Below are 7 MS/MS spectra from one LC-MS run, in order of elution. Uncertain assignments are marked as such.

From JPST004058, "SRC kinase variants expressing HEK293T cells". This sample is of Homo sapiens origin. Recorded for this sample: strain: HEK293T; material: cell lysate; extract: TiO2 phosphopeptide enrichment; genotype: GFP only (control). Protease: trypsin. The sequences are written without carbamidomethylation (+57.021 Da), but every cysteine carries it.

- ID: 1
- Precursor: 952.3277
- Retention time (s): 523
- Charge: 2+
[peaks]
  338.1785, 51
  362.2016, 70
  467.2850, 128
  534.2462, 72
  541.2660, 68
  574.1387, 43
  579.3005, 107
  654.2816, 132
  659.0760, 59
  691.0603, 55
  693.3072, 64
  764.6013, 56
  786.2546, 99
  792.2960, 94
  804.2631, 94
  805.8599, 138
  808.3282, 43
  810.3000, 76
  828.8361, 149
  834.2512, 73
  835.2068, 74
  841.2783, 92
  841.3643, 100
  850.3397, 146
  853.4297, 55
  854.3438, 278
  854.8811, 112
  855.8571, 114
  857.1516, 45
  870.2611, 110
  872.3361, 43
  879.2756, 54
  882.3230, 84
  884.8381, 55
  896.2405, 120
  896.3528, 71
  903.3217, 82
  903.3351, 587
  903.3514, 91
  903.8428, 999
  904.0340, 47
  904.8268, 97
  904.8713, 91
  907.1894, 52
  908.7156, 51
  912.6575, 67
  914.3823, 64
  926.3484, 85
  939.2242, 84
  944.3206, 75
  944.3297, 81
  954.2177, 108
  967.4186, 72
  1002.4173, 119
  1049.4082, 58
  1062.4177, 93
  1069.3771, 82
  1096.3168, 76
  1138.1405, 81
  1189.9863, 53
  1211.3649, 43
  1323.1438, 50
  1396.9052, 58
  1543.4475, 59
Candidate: SHLKS[Phospho]ES[Phospho]S[Phospho]DESDTNK 10%; or S[Phospho]HLKS[Phospho]ESS[Phospho]DESDTNK 10%; or S[Phospho]HLKS[Phospho]ES[Phospho]SDESDTNK 5%; or something unlisted 75%
Fragment ions, taking the likeliest candidate: {"b3+": 338.1785, "y3+": 362.2016, "y6+": 693.3072, "y7+": 808.3282, "b14-H2O++": 870.2611, "b14++": 879.2756, "precursor-H3PO4++": 903.3351, "precursor-H3PO4++ 13C": 903.8428, "b8+": 1096.3168, "b9+": 1211.3649}

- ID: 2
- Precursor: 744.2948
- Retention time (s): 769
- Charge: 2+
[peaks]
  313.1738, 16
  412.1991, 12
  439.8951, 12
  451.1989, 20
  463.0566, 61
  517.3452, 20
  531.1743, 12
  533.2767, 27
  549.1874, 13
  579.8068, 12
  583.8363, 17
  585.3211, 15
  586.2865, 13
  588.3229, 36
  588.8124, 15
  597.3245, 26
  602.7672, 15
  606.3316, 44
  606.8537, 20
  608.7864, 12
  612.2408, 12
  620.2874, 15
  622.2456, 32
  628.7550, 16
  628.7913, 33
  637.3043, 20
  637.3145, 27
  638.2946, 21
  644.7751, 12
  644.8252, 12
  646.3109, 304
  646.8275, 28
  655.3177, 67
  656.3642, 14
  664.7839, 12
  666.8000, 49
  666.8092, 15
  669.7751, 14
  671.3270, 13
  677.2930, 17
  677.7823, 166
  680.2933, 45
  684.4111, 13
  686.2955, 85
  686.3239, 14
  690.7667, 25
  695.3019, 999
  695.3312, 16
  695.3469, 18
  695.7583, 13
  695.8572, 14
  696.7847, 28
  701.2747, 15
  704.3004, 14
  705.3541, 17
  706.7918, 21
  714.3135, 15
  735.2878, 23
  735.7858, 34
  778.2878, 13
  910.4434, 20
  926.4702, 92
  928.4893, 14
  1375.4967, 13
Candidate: S[Phospho]SRS[Phospho]S[Phospho]PELTRK 10%; or S[Phospho]S[Phospho]RSS[Phospho]PELTRK 10%; or SS[Phospho]RS[Phospho]S[Phospho]PELTRK 5%; or something unlisted 75%
Fragment ions, taking the likeliest candidate: {"y4+": 517.3452, "b10-H3PO4++": 622.2456, "precursor-H3PO4++": 695.3019, "precursor-H2O++": 735.2878, "precursor-NH3++": 735.7858, "y7+": 910.4434}

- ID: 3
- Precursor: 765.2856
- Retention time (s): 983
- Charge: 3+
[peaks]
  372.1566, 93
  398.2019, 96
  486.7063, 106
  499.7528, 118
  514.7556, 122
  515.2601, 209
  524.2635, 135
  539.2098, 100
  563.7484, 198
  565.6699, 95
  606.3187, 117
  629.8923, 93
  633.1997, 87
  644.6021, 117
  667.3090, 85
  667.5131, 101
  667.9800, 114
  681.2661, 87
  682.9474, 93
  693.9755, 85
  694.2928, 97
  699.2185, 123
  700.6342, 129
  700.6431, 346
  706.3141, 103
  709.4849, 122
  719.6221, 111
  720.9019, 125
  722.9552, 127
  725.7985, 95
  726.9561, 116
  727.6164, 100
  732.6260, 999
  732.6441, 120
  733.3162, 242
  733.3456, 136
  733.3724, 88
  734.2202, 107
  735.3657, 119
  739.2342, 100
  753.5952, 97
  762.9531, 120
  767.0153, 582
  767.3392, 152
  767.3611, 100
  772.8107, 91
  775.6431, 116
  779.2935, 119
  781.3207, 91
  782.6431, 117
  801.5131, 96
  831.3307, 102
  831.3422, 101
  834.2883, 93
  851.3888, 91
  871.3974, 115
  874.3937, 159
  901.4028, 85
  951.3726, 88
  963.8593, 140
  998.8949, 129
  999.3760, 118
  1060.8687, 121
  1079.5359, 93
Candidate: HCAPS[Phospho]PDRS[Phospho]PELSSS[Phospho]RDR 10%; or HCAPS[Phospho]PDRS[Phospho]PELSS[Phospho]SRDR 10%; or HCAPS[Phospho]PDRS[Phospho]PELS[Phospho]SSRDR 10%; or something unlisted 70%
Fragment ions, taking the likeliest candidate: {"y9-H3PO4++": 514.7556, "y4-H3PO4+": 515.2601, "y9++": 563.7484, "b10++": 633.1997, "precursor-H3PO4+++": 732.6260, "y13++": 831.3422, "y16++": 998.8949}

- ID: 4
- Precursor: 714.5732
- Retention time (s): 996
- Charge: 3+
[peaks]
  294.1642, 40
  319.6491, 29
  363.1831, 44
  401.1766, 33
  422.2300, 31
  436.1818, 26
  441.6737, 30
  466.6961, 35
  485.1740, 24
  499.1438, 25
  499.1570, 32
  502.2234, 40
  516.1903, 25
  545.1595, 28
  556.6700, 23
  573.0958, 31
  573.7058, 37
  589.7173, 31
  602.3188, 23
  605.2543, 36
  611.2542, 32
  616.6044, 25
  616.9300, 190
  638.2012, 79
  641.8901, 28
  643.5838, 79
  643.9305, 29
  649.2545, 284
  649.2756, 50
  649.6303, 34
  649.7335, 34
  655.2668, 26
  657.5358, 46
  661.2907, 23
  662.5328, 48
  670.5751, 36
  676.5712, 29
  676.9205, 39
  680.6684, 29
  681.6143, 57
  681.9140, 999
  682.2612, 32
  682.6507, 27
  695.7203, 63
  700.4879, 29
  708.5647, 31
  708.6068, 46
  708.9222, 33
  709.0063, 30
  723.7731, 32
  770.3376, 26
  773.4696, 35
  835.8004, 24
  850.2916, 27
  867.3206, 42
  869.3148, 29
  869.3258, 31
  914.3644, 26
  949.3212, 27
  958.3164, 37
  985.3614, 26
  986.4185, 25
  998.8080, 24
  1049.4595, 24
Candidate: RHQY[Phospho]SDYDY[Phospho]HSS[Phospho]SEK 20%; or RHQY[Phospho]SDYDY[Phospho]HS[Phospho]SSEK 15%; or RHQY[Phospho]SDYDYHS[Phospho]S[Phospho]SEK 10%; or RHQYS[Phospho]DYDY[Phospho]HSS[Phospho]SEK 10%; or something unlisted 45%
Fragment ions, taking the likeliest candidate: {"b2+": 294.1642, "y3+": 363.1831, "b3+": 422.2300, "y7++": 499.1570, "y8++": 556.6700, "y9++": 638.2012, "precursor-H3PO4+++": 681.9140, "y10++": 695.7203, "precursor-H2O+++": 708.5647, "b6-NH3+": 850.2916, "b6+": 867.3206, "b14-H3PO4++": 949.3212}

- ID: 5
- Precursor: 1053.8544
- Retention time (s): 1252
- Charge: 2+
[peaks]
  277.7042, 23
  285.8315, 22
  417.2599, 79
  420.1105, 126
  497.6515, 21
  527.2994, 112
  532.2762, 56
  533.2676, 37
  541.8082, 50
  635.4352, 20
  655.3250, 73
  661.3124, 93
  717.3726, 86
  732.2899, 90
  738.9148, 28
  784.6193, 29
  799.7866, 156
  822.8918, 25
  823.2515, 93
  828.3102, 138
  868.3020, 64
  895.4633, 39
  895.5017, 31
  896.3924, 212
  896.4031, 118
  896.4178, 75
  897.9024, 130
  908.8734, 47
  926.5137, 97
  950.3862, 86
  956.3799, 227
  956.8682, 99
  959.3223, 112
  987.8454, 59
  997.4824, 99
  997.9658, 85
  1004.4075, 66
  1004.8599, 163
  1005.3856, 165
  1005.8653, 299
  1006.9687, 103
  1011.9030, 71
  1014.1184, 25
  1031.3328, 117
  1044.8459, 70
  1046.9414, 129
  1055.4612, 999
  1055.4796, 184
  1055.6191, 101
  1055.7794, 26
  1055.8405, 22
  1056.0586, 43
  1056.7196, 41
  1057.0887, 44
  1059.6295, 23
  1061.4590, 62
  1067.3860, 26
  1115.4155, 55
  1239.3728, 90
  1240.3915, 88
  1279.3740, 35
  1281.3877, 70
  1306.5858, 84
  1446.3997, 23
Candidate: RNSIS[Phospho]DDDT[Phospho]DS[Phospho]EDELR 30%; or RNS[Phospho]ISDDDT[Phospho]DS[Phospho]EDELR 15%; or something unlisted 55%
Fragment ions, taking the likeliest candidate: {"y4+": 532.2762, "b6-H3PO4+": 655.3250, "y5+": 661.3124, "y6+": 828.3102, "precursor-H3PO4++": 1004.8599, "precursor-H2O++": 1044.8459, "y9+": 1239.3728, "b10+": 1279.3740, "b11+": 1446.3997}

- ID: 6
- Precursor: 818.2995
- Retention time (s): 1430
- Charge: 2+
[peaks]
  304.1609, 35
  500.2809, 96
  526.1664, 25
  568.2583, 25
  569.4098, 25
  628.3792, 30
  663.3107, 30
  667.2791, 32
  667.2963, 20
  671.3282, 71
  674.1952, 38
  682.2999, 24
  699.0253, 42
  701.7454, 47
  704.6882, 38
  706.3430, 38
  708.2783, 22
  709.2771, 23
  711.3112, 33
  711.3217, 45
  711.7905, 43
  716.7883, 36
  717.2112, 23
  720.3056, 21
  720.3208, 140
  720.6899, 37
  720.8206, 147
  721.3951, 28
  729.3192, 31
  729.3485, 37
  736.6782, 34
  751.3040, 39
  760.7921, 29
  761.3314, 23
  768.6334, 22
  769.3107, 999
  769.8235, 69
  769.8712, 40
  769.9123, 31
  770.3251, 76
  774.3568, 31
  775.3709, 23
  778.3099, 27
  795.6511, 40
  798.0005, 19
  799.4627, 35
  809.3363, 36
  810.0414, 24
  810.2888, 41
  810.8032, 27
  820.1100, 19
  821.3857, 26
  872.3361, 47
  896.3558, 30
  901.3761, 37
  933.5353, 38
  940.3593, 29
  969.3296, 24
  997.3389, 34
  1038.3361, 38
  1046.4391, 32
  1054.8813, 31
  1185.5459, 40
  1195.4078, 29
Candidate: DS[Phospho]RSLS[Phospho]YS[Phospho]PVER 40%; or DSRS[Phospho]LS[Phospho]YS[Phospho]PVER 30%; or DS[Phospho]RSLSY[Phospho]S[Phospho]PVER 5%; or DSRS[Phospho]LSY[Phospho]S[Phospho]PVER 5%; or something unlisted 20%
From protein: Serine/arginine repetitive matrix protein 2 (SRRM2, Q9UQ35) | Position in protein: 2687-2698
Fragment ions, taking the likeliest candidate: {"y2+": 304.1609, "y4+": 500.2809, "b4+": 526.1664, "y5+": 667.2791, "y11-H3PO4++": 711.7905, "precursor-H3PO4++": 769.3107, "y7+": 997.3389, "b8-H3PO4+": 1038.3361}

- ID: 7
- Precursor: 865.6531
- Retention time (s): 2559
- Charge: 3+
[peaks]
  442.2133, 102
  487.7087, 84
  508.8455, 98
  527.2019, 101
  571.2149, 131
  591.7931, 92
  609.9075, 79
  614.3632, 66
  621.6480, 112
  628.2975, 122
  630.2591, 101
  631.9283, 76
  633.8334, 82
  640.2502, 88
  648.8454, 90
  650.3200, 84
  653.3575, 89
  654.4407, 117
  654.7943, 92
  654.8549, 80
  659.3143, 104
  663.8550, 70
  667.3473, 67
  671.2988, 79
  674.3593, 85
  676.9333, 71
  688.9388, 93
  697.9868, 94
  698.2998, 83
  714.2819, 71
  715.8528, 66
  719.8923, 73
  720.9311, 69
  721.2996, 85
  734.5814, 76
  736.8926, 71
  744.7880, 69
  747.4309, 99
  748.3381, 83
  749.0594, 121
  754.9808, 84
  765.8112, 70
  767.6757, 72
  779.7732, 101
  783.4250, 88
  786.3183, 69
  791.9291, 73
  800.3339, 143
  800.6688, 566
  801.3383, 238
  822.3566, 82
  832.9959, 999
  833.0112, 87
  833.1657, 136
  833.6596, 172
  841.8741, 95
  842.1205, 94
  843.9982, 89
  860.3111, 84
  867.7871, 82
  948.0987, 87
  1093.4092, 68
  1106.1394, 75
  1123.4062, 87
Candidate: S[Phospho]AS[Phospho]PHDVDLCLVS[Phospho]PCEFEHR 60%; or something unlisted 40%
Fragment ions: {"y7++": 487.7087, "y8++": 571.2149, "y10-H3PO4++": 628.2975, "y13-H3PO4++": 822.3566, "precursor-H3PO4+++": 832.9959, "b18-H3PO4++": 1093.4092, "y8-H2O+": 1123.4062}